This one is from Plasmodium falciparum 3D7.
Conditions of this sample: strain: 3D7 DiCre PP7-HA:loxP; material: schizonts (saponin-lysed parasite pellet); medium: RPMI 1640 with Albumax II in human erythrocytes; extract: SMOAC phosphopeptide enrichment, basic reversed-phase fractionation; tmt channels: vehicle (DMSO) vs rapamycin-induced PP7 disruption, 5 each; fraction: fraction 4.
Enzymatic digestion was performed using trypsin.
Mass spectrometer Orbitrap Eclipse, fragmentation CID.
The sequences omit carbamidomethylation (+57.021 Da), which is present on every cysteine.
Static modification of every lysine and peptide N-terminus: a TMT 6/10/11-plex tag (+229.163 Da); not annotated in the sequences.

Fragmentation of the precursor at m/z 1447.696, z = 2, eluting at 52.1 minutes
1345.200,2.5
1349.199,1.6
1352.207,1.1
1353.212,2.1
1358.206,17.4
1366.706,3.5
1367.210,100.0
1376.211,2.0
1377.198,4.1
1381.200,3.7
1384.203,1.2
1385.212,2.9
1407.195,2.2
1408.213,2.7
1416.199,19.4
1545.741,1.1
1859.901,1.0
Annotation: b12-NH3 1545.741 | b15-NH3 1859.901
Interpretation: ASTEEVSQERSENSIQVS(+79.97)M(+15.99)TK
Est. probability: 10%
Lower-ranked matches: ASTEEVSQERSENS(+79.97)IQVSM(+15.99)TK, probability 10%; ASTEEVSQERS(+79.97)ENSIQVSM(+15.99)TK, probability 10%; AS(+79.97)TEEVSQERSENSIQVSM(+15.99)TK, probability 10%; something else, probability 60%
These differ only in where the modification sits.
Neutral mass: 2893.377 Da